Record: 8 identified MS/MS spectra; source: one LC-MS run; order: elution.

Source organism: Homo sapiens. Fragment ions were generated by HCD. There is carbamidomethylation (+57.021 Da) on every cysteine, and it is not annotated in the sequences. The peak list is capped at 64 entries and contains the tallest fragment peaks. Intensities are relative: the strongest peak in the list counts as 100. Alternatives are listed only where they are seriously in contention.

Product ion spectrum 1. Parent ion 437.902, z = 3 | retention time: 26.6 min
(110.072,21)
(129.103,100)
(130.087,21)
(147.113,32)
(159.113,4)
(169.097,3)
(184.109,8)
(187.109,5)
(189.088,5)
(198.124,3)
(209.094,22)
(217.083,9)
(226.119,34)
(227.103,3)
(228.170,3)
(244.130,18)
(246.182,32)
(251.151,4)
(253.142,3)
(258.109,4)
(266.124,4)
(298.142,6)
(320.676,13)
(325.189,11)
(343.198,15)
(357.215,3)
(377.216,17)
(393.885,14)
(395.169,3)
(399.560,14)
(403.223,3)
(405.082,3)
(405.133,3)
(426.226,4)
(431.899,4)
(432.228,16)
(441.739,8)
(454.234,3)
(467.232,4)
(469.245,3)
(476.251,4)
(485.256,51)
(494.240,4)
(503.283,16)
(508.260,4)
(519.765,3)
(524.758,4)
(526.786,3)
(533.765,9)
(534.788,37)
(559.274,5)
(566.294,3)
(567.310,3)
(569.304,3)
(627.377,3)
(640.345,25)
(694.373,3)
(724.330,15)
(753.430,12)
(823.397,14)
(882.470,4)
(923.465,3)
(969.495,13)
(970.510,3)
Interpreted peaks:
y1-18: 129.103
y8^2: 485.256
y9^2: 534.788
b2-18: 226.119
y1: 147.113
y2: 246.182
y5: 640.345
imm(H): 110.072
y1-17: 130.087
b2: 244.130
y6^2: 377.216
precursor-17^3: 432.228
y4: 503.283
b3: 343.198
y10^3: 399.560
y8: 969.495
y5^2: 320.676
y6: 753.430
b3-18: 325.189
b9^2: 533.765
SE internal: 217.083
y7^2: 441.739
b5: 559.274
VS internal: 187.109
SE-28 internal: 189.088
QE internal: 258.109
VS-28 internal: 159.113
y8-18^2: 476.251
HQEV internal: 494.240
HQ internal: 266.124
b9-18^2: 524.758
precursor-18^3: 431.899
LH internal: 251.151
y7: 882.470
HQE internal: 395.169
y2-18: 228.170
VS-18 internal: 169.097
y3-18: 357.215
b8^2: 469.245
b2-17: 227.103
Best match: DKVSELHQEVK
Chance of being right: 99%
Explained intensity: 81% | Protein: Protein kinase C and casein kinase substrate in neurons protein 1 (PACSIN1, Q9BY11) | Taxon: Homo sapiens

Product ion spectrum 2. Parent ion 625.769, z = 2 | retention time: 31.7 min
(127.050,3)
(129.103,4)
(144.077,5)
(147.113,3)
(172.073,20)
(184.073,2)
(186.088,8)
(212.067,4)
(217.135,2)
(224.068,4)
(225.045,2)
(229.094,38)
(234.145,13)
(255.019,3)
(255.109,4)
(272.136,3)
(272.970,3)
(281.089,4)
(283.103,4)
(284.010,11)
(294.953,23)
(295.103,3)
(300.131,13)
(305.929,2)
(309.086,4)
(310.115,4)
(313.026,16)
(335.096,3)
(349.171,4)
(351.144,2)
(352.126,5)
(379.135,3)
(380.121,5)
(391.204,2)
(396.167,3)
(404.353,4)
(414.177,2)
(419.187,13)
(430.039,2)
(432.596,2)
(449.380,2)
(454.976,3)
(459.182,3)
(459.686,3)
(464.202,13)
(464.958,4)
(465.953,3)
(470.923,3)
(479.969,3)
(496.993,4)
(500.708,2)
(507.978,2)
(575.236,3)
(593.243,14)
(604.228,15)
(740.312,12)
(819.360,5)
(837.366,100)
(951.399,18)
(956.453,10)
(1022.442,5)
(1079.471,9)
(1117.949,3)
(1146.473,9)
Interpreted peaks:
y7: 837.366
b3: 229.094
b2: 172.073
y8: 951.399
PFEDD internal: 604.228
y5: 593.243
y7^2: 419.187
b4: 300.131
y4: 464.202
y2: 234.145
y6: 740.312
y10: 1079.471
AN internal: 186.088
a2: 144.077
y9: 1022.442
y7-18: 819.360
y3: 349.171
b3-17: 212.067
b4-17: 283.103
y1-18: 129.103
a4: 272.136
b5-18: 396.167
y5-18: 575.236
y1: 147.113
b5: 414.177
Best match: NGGANPFEDDSK
Chance of being right: 99%
Explained intensity: 66% | Protein: Protein kinase C and casein kinase substrate in neurons protein 1 (PACSIN1, Q9BY11) | Taxon: Homo sapiens

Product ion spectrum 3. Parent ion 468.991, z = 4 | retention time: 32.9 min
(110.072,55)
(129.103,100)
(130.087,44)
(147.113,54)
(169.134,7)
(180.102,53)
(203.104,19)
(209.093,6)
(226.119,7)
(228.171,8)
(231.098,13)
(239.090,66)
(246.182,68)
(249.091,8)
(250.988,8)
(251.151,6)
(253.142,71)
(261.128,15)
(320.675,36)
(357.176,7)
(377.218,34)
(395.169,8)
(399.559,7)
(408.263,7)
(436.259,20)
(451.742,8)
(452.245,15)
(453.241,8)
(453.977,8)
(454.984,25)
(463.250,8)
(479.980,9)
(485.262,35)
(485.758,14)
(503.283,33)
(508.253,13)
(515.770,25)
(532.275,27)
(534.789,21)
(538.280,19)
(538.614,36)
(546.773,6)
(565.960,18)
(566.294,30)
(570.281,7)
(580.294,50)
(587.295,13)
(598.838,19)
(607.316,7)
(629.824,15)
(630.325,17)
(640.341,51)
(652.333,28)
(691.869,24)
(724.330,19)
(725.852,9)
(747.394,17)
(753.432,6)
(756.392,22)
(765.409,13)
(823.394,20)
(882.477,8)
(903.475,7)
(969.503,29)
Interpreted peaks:
y1-18: 129.103
y2: 246.182
imm(H): 110.072
y1: 147.113
y5: 640.341
y1-17: 130.087
y5^2: 320.675
y14^3+i: 538.614
y6^2: 377.218
y4: 503.283
y8: 969.503
y12^2: 691.869
y13^2: 756.392
y9^2: 534.789
y10^2: 598.838
y14^3: 538.280
TE-28 internal: 203.104
y13-18^2: 747.394
b2: 261.128
ELHQ internal: 508.253
TE internal: 231.098
y15^3: 587.295
y2-18: 228.171
y7: 882.477
M[Oxidation]T internal: 249.091
HQE internal: 395.169
y10^3: 399.559
QEV internal: 357.176
y6: 753.432
LH internal: 251.151
Best match: IM[Oxidation]TEADKVSELHQEVK
Chance of being right: 99%
Explained intensity: 54% | Protein: Protein kinase C and casein kinase substrate in neurons protein 1 (PACSIN1, Q9BY11) | Taxon: Homo sapiens

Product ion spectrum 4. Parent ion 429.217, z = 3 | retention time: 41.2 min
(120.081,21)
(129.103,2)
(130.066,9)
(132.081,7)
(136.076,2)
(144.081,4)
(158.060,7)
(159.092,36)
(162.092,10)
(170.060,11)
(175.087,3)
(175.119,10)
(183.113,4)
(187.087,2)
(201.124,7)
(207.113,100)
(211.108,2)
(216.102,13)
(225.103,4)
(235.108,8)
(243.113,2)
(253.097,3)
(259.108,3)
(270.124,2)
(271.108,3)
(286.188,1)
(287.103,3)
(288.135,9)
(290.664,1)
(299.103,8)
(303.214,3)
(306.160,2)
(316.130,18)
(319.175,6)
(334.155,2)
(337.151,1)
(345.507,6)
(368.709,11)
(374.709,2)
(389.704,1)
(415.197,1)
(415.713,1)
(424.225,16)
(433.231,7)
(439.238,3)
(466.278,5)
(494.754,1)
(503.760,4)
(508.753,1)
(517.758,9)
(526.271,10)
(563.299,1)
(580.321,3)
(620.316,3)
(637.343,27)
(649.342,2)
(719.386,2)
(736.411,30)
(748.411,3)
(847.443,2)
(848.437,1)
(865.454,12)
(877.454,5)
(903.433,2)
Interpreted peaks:
a2: 207.113
imm(W): 159.092
y6: 736.411
y5: 637.343
imm(F): 120.081
WE internal: 316.130
y7-18^2: 424.225
y7: 865.454
y6^2: 368.709
y1: 175.119
y8^2: 526.271
y8-17^2: 517.758
WE-28 internal: 288.135
b2: 235.108
y7^2: 433.231
y5^2: 319.175
y3: 466.278
y5-17: 620.316
y2: 303.214
y4: 580.321
FW-28 internal: 306.160
y6-17: 719.386
y7-18: 847.443
imm(Y): 136.076
FW internal: 334.155
y4^2: 290.664
y2-17: 286.188
WEV internal: 415.197
y4-17: 563.299
Best match: SFWEVGNYKR
Chance of being right: 99%
Explained intensity: 72%

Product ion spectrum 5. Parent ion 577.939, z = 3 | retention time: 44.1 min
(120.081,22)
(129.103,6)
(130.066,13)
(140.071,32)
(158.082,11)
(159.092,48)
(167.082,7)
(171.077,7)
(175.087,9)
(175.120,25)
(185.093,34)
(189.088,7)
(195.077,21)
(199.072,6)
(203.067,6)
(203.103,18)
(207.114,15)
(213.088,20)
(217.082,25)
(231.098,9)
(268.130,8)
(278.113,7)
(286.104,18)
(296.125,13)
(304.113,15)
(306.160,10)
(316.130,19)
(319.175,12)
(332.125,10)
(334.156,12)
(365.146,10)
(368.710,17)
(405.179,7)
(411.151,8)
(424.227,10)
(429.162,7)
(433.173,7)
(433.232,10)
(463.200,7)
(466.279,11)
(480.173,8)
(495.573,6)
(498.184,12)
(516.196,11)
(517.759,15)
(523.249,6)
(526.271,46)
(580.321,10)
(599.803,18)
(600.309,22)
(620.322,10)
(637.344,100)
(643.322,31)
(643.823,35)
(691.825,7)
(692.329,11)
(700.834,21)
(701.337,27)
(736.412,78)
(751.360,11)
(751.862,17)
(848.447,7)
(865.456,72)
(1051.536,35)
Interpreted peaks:
y5: 637.344
y6: 736.412
y7: 865.456
imm(W): 159.092
y8^2: 526.271
y10^2+i: 643.823
y8: 1051.536
y10^2: 643.322
y11^2+i: 701.337
y1: 175.120
TD internal: 217.082
y9^2+i: 600.309
imm(F): 120.081
y11^2: 700.834
b2-18: 213.088
WE internal: 316.130
y9^2: 599.803
a2: 203.103
TDS-18 internal: 286.104
y12^2+i: 751.862
y6^2: 368.710
TDS internal: 304.113
y8-17^2: 517.759
y5^2: 319.175
FW internal: 334.156
y11-17^2: 692.329
b5-18: 516.196
y3: 466.279
y12^2: 751.360
FW-28 internal: 306.160
y4: 580.321
y7-18^2: 424.227
y5-17: 620.322
y7^2: 433.232
b2: 231.098
b4-18: 429.162
TD-28 internal: 189.088
FWE internal: 463.200
NY internal: 278.113
y11-18^2: 691.825
DS internal: 203.067
TD-18 internal: 199.072
Best match: ETTDSFWEVGNYKR
Chance of being right: 99%
Explained intensity: 78% | Protein: Protein kinase C and casein kinase substrate in neurons protein 1 (PACSIN1, Q9BY11) | Taxon: Homo sapiens

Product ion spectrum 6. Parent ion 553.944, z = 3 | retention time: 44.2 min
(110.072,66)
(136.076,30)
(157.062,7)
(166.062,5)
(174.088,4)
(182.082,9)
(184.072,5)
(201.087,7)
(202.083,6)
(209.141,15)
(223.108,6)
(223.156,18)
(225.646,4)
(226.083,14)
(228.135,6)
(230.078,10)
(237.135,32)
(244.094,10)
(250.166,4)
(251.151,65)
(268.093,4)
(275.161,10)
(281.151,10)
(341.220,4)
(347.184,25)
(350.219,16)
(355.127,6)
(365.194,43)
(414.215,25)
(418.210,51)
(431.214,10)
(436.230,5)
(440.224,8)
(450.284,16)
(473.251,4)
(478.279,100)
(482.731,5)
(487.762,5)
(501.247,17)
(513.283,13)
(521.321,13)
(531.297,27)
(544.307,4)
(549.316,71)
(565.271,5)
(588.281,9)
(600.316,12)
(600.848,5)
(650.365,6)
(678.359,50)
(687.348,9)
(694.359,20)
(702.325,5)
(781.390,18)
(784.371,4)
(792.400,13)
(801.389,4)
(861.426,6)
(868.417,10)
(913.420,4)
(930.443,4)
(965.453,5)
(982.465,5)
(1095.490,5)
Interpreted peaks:
b4: 478.279
b5: 549.316
imm(H): 110.072
b2: 251.151
y3: 418.210
b6: 678.359
b3: 365.194
HV internal: 237.135
imm(Y): 136.076
y4: 531.297
YIH internal: 414.215
b3-18: 347.184
y5: 694.359
a2: 223.156
y6: 781.390
SYIH internal: 501.247
a4: 450.284
IHV internal: 350.219
HV-28 internal: 209.141
EN-18 internal: 226.083
y4-18: 513.283
b7: 792.400
a5: 521.321
y2: 281.151
b5^2: 275.161
y7: 868.417
EN internal: 244.094
b8-18^2: 431.214
y1: 182.082
b8^2: 440.224
AE internal: 201.087
LN internal: 228.135
a6: 650.365
NS internal: 202.083
b8-18: 861.426
NS-18 internal: 184.072
y8: 982.465
b10^2: 565.271
y8-18^2: 482.731
NS-28 internal: 174.088
LNL internal: 341.220
Best match: HLNLAENSSYIHVY
Chance of being right: 99%
Explained intensity: 87% | Protein: Protein kinase C and casein kinase substrate in neurons protein 1 (PACSIN1, Q9BY11) | Taxon: Homo sapiens

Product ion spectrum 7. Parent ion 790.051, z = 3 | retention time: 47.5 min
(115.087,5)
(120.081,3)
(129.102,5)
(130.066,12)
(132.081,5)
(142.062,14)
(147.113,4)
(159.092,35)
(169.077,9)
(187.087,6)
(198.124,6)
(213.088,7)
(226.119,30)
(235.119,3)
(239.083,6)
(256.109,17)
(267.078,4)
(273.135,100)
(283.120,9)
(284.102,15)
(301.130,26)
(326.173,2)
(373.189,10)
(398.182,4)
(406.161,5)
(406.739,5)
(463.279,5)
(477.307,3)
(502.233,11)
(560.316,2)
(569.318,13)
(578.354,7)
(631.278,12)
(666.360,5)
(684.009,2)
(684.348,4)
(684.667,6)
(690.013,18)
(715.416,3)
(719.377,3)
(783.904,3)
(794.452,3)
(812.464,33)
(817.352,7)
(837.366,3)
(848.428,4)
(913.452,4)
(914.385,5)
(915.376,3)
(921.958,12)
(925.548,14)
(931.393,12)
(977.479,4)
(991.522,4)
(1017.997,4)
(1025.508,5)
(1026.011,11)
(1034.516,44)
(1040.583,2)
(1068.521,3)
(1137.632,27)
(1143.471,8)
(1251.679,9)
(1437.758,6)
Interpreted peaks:
a2: 273.135
y17^2: 1034.516
imm(W): 159.092
y7: 812.464
PQ internal: 226.119
y10: 1137.632
b2: 301.130
y17^3: 690.013
b2-17: 284.102
y8: 925.548
y10^2: 569.318
y15^2: 921.958
b7: 931.393
PQFEE internal: 631.278
y17-17^2: 1026.011
PQFE internal: 502.233
PQF internal: 373.189
y11: 1251.679
b2-18: 283.120
PD internal: 213.088
PQFEEW internal: 817.352
y5: 578.354
y12: 1437.758
PQ-28 internal: 198.124
FEE internal: 406.161
y7^2: 406.739
y17-18^2: 1025.508
b7-17: 914.385
y1-18: 129.102
PHTTTK internal: 666.360
y8^2: 463.279
y1: 147.113
y14^2: 848.428
y16-17^2: 977.479
y15-17^2: 913.452
b3: 398.182
y13^2: 783.904
y12^2: 719.377
PH internal: 235.119
y6: 715.416
y7-18: 794.452
y4: 477.307
imm(F): 120.081
PDL internal: 326.173
y9: 1040.583
y10-18^2: 560.316
Best match: NWPQFEEWNPDLPHTTTKK
Chance of being right: 99%
Explained intensity: 83% | Protein: Protein kinase C and casein kinase substrate in neurons protein 1 (PACSIN1, Q9BY11) | Taxon: Homo sapiens

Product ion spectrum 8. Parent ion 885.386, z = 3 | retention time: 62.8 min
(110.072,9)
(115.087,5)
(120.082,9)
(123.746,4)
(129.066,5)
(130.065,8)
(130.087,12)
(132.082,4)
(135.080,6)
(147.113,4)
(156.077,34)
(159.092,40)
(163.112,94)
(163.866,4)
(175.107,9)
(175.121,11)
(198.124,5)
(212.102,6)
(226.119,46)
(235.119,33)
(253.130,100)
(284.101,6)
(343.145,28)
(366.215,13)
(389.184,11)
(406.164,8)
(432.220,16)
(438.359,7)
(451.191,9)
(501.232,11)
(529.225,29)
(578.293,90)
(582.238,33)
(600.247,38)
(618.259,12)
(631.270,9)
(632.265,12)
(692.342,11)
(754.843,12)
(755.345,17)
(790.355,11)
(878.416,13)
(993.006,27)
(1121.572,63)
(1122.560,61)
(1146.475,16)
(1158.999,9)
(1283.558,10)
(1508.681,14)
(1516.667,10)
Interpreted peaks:
y2: 253.130
y5: 578.293
PQ internal: 226.119
imm(W): 159.092
b7-18: 600.247
y1: 156.077
y2-18: 235.119
PMNW internal: 529.225
PMN internal: 343.145
y12^2+i: 755.345
b11: 1146.475
y12: 1508.681
y7: 878.416
y3: 366.215
y12^2: 754.843
b7: 618.259
y6: 692.342
y10: 1283.558
imm(H): 110.072
PQFEE internal: 631.270
imm(F): 120.082
FEE internal: 406.164
NP internal: 212.102
PQ-28 internal: 198.124
Best match: STSGPGMPMNWPQFEEWNPDLPH
Chance of being right: 90%
Explained intensity: 57% | Protein: Protein kinase C and casein kinase substrate in neurons protein 1 (PACSIN1, Q9BY11) | Taxon: Homo sapiens